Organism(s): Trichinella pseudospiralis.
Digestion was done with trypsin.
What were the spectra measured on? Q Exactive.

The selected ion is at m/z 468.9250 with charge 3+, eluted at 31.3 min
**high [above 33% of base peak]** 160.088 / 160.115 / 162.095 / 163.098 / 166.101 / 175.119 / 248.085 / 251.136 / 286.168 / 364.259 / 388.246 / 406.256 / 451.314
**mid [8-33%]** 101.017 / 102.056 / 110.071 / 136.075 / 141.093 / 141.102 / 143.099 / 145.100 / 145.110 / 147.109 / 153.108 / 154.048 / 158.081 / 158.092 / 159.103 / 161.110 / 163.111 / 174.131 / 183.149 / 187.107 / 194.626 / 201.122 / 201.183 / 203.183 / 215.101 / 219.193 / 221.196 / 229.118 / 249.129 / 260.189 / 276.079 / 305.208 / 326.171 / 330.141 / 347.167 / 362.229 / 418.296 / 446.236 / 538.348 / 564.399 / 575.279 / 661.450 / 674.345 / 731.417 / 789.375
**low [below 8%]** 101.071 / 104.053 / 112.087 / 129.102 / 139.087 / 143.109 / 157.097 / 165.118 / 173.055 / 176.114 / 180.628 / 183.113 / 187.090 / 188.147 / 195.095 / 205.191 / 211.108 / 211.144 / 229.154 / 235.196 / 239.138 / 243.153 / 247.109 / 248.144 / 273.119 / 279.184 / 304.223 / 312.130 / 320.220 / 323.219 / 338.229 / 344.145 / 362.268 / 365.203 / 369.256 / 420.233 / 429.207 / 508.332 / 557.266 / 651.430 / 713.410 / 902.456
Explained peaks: y1+ 175.119; y3+ 347.167; y4+ 446.236; y5+ 575.279; y6+ 674.345; y7+ 789.375; y8+ 902.456; b1+ 406.256; b4+ 731.417; y1-NH3+ 158.092; y2-NH3+ 273.119; y3-NH3+ 330.141; y4-NH3+ 429.207; y5-H2O+ 557.266; b4-H2O+ 713.410; E immonium 102.056; R-NH3 immonium 112.087
Call: [iTRAQ8plex]-TPIDVEVGDR
Confidence in the match: confident
Alternative assignments: none close
Modifications: an iTRAQ 8-plex tag on the N-terminus
Chemical formula: C53[13C]7H101N16[15N]O21
Precursor error: -2.2 ppm
Explained intensity: 20%
Cleavages seen: 8 of 9
Observed mass: 1403.753 Da
Stretches of unproven order: G8-D9